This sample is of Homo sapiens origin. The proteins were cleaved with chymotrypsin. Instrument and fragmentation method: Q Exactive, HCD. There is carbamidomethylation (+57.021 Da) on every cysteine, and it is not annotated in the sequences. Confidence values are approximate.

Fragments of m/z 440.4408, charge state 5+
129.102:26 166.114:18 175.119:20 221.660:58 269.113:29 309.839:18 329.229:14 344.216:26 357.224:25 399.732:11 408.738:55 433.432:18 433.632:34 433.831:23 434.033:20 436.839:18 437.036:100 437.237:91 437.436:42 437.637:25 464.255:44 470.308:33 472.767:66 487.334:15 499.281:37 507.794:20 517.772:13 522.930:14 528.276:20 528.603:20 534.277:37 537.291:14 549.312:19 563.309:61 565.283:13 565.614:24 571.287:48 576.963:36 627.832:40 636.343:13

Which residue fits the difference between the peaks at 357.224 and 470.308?
The difference is 113.084, which corresponds to leucine or isoleucine (L/I), residue mass 113.084.

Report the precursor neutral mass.
It comes to 2197.168 Da, via (m/z − 1.00728) × 5.

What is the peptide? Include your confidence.
LRSLQERNQEQEKVERR - confident

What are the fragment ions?
- y2++, 166.114
- y1, 175.119
- a3, 329.229
- y5++, 344.216
- b3, 357.224
- y6-H2O++, 399.732
- y6++, 408.738
- precursor-H2O^5, 436.839
- precursor-NH3^5, 437.036
- precursor-NH3^5 iso1, 437.237
- precursor-NH3^5 iso2, 437.436
- precursor-NH3^5 iso3, 437.637
- y7-NH3++, 464.255
- b4, 470.308
- y7++, 472.767
- b8++, 499.281
- y12+++, 534.277
- y8++, 537.291
- b9++, 563.309
- y13+++, 576.963
- b10++, 627.832

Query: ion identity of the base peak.
The peak at m/z 437.036 comes from precursor-NH3^5, that is, the whole peptide after loss of ammonia.